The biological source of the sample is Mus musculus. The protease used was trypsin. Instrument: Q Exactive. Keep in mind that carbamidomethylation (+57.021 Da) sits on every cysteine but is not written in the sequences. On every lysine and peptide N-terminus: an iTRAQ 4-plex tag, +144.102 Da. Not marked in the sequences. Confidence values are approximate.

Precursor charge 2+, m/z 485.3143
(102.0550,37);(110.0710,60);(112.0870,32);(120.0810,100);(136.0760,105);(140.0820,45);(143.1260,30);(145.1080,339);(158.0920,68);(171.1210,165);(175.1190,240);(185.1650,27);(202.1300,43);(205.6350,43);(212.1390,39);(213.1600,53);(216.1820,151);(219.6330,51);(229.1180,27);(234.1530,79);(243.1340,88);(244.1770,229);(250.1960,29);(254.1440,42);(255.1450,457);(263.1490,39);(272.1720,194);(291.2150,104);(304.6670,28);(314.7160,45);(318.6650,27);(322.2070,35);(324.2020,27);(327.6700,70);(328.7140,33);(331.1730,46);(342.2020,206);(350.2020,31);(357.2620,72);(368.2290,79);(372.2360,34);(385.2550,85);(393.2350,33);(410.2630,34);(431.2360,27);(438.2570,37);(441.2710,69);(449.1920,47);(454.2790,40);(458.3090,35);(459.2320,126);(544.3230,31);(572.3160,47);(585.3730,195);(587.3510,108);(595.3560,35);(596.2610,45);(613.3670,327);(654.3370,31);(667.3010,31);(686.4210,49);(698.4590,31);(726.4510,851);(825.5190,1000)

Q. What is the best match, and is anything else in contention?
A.
1) VIEVLPR | highly likely

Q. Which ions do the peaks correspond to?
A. y1 (175.1190); y2 (272.1720); y3 (385.2550); y5 (613.3670); y6 (726.4510); b1 (244.1770); b2 (357.2620); b4 (585.3730); b5 (698.4590); y1-NH3 (158.0920); y2-NH3 (255.1450); y3-NH3 (368.2290); y4-NH3++ (234.1530); y5-H2O (595.3560); a1 (216.1820); a3 (458.3090); VL-CO internal (185.1650); VL internal (213.1600); EV internal (229.1180); IE internal (243.1340); IEV internal (342.2020); imm E (102.0550); imm R-NH3 (112.0870); intact tag (145.1080)

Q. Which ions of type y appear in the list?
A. y1, y2, y3, y5 and y6.